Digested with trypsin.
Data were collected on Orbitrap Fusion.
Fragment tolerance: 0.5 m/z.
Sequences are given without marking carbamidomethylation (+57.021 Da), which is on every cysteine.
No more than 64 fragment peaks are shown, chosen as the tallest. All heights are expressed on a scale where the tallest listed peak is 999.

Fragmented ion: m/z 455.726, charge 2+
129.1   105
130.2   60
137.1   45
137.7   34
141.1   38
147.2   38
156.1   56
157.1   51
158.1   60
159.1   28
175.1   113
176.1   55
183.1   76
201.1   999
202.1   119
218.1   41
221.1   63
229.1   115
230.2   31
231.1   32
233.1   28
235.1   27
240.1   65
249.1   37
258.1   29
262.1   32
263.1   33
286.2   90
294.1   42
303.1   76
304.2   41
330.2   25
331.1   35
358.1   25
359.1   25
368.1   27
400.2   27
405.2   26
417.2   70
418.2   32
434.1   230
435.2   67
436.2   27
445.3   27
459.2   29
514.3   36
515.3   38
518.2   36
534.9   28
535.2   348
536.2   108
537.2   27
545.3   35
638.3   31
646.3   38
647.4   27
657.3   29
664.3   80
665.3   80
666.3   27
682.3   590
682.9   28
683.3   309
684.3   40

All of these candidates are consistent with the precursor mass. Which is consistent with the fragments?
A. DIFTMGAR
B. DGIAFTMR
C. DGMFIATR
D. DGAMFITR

Answer: A

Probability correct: 99%
Ion assignments: 158.1: y1-NH3, 175.1: y1, 201.1: a2, 229.1: b2, 286.2: y3-NH3, 303.1: y3, 358.1: b3-H2O, 417.2: y4-NH3, 434.1: y4, 435.2: y4 isotope, 459.2: b4-H2O, 518.2: y5-NH3, 535.2: y5, 536.2: y5 isotope, 664.3: y6-H2O, 682.3: y6